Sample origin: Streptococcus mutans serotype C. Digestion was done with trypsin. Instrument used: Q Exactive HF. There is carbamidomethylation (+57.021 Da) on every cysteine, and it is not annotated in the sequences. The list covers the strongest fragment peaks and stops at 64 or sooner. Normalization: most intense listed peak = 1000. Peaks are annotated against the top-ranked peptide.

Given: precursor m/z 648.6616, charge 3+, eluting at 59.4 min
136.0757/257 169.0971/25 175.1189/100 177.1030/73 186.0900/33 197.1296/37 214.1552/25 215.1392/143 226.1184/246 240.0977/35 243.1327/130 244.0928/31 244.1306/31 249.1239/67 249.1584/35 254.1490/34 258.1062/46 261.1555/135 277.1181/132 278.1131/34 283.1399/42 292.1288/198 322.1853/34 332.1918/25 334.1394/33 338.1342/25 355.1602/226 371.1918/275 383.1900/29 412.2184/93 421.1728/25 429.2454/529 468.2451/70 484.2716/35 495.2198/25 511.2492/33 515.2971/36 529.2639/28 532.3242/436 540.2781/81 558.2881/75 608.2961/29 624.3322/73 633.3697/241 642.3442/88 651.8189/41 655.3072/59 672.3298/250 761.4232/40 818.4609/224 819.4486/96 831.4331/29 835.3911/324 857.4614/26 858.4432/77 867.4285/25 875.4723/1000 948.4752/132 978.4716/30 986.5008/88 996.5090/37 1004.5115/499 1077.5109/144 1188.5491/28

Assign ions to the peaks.
261.1555  y2
332.1918  y3
429.2454  y4
558.2881  y5
672.3298  y6
835.3911  y7
948.4752  y8
1077.5109  y9
651.8189  y11++
243.1327  b2
371.1918  b3
484.2716  b4
642.3442  b6
244.1306  y2-NH3
412.2184  y4-NH3
540.2781  y5-H2O
655.3072  y6-NH3
1188.5491  y10-NH3
624.3322  b6-H2O
215.1392  a2
283.1399  internal PAN
355.1602  internal PQE
468.2451  internal PQEL
136.0757  imm(Y)

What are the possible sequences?
IEQIGTPQELYNEPANK, confident, 99%
Likely also present: SGFEGGQTPLFR/2 at m/z 648.32, with y1 175.1189, b3 292.1288, y2 322.1853, b4 421.1728, y4 532.3242, y5 633.3697, y8 875.4723, y9 1004.5115